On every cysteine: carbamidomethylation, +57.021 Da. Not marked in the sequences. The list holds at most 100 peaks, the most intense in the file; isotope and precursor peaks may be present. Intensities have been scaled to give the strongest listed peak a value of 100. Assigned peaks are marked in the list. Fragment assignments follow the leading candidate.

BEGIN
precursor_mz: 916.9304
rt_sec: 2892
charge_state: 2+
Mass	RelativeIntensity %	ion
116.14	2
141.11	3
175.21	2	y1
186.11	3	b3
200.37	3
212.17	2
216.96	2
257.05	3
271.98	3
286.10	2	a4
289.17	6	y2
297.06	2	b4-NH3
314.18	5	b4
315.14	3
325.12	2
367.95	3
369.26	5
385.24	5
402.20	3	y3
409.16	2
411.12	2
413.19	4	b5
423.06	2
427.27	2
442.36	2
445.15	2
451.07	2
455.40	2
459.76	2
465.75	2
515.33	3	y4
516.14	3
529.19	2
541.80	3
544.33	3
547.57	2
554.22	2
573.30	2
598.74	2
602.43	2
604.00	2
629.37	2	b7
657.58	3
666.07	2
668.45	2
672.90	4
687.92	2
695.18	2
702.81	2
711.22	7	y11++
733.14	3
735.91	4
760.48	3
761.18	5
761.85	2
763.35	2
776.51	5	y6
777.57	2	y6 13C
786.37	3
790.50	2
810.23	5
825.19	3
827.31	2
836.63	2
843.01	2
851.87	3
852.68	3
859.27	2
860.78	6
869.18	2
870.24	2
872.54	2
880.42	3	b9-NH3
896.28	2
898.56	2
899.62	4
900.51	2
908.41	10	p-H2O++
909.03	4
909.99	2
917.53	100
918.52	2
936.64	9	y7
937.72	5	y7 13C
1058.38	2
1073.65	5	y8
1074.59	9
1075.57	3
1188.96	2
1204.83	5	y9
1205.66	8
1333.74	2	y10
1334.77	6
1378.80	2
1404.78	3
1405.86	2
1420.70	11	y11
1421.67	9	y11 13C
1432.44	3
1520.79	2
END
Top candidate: GGAQVSEMHCNFLINR - 99%
Theoretical neutral mass: 1831.8458 Da
Precursor mass error: +0.3 ppm
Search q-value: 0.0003
Organism: Methylorubrum extorquens
Observed mass: 1831.846 Da
Residues whose order the peaks leave open: G1-A3, N11-F12

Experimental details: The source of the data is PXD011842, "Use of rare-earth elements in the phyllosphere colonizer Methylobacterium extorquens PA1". In terms of species, the sample is from Methylorubrum extorquens PA1. Conditions of this sample: strain: PA1; material: bacterial cells. Protein cleavage by trypsin. Fragmentation: HCD; instrument: Orbitrap Fusion. Fragments were measured at unit resolution, so match them within 0.5 m/z.